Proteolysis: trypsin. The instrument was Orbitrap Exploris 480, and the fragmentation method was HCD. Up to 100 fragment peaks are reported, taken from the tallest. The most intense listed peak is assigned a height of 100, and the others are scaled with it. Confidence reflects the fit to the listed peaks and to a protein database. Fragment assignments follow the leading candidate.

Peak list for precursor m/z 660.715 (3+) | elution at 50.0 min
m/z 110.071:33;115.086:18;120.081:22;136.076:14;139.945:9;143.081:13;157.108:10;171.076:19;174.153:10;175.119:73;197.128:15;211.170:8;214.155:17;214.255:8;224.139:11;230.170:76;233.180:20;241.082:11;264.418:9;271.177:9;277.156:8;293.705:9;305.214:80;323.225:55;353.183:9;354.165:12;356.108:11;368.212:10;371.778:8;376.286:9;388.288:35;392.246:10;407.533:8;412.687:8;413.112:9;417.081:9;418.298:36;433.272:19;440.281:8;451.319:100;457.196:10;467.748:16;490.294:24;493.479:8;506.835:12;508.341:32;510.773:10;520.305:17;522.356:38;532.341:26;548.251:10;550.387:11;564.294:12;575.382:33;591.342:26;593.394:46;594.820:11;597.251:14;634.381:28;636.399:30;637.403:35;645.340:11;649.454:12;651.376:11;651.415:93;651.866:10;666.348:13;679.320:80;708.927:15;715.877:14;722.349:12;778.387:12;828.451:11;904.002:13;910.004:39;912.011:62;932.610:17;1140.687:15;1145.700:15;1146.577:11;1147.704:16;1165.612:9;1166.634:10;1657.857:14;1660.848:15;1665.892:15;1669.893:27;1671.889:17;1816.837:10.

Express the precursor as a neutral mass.
Subtract 1.00728 from the m/z and multiply the result by 3: 1979.123 Da.

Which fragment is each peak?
{"305.21": "cleaved tag", "392.25": "b_1", "451.32": "y_1", "467.75": "b_6^2", "550.39": "y_2", "564.29": "b_3", "649.45": "y_3", "651.42": "y_9^2", "666.35": "b_10^2", "679.32": "b_4", "708.93": "y_10^2", "715.88": "b_11^2", "778.39": "b_5", "932.61": "y_6"}

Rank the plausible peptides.
(tmtpro)-SGDDVRNPSVVVK(tmtpro), probability 0.99

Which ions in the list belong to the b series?
b1, b3, b4, b5, b6, b10 and b11.

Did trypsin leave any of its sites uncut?
missed=1; after R6.